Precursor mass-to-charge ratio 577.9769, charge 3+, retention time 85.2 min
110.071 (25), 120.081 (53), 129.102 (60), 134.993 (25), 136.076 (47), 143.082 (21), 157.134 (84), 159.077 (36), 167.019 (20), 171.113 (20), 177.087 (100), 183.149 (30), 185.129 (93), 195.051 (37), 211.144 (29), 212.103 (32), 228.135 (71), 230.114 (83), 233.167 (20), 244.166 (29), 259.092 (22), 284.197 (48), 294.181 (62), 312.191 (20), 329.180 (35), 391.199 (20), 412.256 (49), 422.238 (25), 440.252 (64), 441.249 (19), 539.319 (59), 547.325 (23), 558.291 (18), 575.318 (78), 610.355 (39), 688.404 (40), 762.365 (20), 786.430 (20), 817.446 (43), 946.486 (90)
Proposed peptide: ALVQYLEEPLTQVAAS
How sure: 99%
Alternatives: none
PTMs: none | Elemental formula: C78H126N18O26 | Theoretical neutral mass: 1730.9091 Da | Precursor mass error: -0.1 ppm | Protein: Ragulator complex protein LAMTOR2 (LAMTOR2, Q9Y2Q5) | Residues: 110-125 | Taxon: Homo sapiens | Observed mass: 1730.909 Da
Ion assignments:
136.08 imm Y
143.08 int. AA
157.13 a2
159.08 y2-H2O
171.11 int. VA
177.09 y2
183.15 int. PL-CO
185.13 b2
211.14 int. PL
228.14 int. VQ
230.11 y3-H2O
259.09 int. EE
284.20 b3
294.18 int. PLT-H2O
312.19 int. PLT
329.18 y4-H2O
391.20 int. VQY
412.26 b4
440.25 int. PLTQ
539.32 int. PLTQV
547.33 a5
558.29 b5-NH3
575.32 b5
610.36 int. PLTQVA
688.40 b6
786.43 y8
817.45 b7
946.49 b8

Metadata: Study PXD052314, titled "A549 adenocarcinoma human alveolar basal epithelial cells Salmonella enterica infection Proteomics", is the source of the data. Species in the dataset: Escherichia coli and Homo sapiens. Sample conditions: strain: A549; material: cells. The peptides were analyzed without enzymatic digestion. Which instrument and fragmentation? Orbitrap Exploris 480 and HCD.